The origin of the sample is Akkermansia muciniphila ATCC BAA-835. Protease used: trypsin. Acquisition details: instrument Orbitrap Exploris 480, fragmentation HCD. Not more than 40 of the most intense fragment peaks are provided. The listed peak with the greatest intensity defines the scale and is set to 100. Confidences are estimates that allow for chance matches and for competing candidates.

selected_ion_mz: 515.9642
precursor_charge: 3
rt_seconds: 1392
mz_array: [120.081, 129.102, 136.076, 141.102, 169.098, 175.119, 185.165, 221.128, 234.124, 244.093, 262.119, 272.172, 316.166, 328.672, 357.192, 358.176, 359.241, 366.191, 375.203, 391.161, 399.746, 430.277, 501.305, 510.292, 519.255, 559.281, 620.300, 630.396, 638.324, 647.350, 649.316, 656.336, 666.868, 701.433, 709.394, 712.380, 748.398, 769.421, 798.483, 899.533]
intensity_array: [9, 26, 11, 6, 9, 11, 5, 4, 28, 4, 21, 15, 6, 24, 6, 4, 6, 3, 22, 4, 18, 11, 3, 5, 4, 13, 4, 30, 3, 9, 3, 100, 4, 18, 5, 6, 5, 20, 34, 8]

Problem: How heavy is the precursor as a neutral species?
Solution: Take the m/z, subtract 1.00728, multiply what remains by 3, and you get 1544.871 Da.

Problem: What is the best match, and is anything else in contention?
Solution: KNEFKTPALSALAR
Estimated confidence: secure, 99%

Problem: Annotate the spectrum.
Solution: y1 = 175.12, y3 = 359.24, y4 = 430.28, y6 = 630.40, y7 = 701.43, y8 = 798.48, y8²⁺ = 399.75, y9 = 899.53, y13²⁺ = 709.39, b4 = 519.26, b5 = 647.35, b6 = 748.40, b6-NH3²⁺ = 366.19, precursor-NH3³⁺ = 510.29, internal NEF = 391.16, imm F = 120.08
Looks chimeric with: NFLPPESAR [z=2] - b2 = 262.12, b3 = 375.20, y5 = 559.28, y6 = 656.34, y7 = 769.42